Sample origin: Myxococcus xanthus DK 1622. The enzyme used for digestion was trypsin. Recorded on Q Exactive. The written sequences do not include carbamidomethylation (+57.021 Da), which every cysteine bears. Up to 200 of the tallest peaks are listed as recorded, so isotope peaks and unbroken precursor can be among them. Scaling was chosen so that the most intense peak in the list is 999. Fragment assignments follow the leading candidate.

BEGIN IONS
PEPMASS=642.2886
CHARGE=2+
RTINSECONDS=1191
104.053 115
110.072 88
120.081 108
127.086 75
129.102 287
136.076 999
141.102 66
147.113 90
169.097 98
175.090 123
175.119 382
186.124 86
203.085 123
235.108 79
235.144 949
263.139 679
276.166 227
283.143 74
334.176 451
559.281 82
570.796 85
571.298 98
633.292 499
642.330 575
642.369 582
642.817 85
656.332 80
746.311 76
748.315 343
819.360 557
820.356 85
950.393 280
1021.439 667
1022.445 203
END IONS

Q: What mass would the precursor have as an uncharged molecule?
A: M = (m/z − 1.00728) × 2 = 1282.563 Da.

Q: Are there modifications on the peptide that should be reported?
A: None.

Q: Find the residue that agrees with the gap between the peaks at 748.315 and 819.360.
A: Delta = 71.045; match: alanine (A) (residue mass 71.037).

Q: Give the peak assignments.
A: y1+ at 175.119; y6+ at 633.292; y7+ at 748.315; y8+ at 819.360; y9+ at 950.393; y10+ at 1021.439; b2+ at 263.139; b3+ at 334.176; a2+ at 235.144; int(AM-CO) at 175.090; int(AM) at 203.085; int(YA) at 235.108; imm(M) at 104.053; imm(Y) at 136.076; y8+ iso1 at 820.356; y10+ iso1 at 1022.445

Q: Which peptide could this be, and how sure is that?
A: VYAMADGQTGDR
Estimated confidence: almost certain, 99%
Runners-up: none close

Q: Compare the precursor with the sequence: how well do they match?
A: Expected m/z 642.2879; deviation +1.1 ppm.

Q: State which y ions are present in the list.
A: y1, y6, y7, y8, y9 and y10.

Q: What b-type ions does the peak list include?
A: b2 and b3.

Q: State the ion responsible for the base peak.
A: The ion imm(Y) accounts for m/z 136.076: the immonium ion of tyrosine.